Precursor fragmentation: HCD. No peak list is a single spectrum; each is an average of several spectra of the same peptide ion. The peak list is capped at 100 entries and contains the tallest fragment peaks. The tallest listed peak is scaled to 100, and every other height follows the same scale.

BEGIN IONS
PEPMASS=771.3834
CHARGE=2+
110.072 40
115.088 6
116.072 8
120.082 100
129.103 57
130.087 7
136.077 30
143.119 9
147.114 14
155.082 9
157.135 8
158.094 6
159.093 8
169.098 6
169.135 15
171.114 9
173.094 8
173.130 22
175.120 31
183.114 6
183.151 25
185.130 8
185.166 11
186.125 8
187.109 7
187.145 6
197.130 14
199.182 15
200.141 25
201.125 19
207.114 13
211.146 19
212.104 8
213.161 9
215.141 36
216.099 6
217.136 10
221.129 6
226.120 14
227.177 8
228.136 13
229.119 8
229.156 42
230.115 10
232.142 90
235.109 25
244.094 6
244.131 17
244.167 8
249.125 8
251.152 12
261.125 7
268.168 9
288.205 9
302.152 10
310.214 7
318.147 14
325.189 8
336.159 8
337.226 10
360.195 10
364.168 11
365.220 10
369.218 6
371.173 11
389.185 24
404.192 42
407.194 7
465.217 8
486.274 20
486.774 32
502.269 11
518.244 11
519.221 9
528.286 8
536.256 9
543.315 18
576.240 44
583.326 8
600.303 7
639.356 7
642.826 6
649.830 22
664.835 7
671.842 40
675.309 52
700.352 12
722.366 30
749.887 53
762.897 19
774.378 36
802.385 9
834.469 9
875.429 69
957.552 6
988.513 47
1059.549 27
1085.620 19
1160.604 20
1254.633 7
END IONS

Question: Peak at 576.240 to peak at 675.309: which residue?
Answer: For a gap of 99.069, the match is valine (V), with residue mass 99.068.

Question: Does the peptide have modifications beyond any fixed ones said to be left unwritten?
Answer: Yes, report deamidation on N13.

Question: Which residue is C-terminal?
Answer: That is arginine (R).

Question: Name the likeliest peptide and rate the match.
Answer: FSFTALTVVGDGN[Deamidated]GR (99%)

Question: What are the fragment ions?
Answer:
120.082 immonium F
158.094 y_1-NH3
175.120 y_1
207.114 a_2
232.142 y_2
235.109 b_2
318.147 int SFT-H2O
336.159 int SFT
364.168 b_3-H2O
404.192 y_4
407.194 int SFTA
465.217 b_4-H2O
519.221 y_5
536.256 b_5-H2O
576.240 y_6
675.309 y_7
774.378 y_8
875.429 y_9
988.513 y_10
1059.549 y_11
1160.604 y_12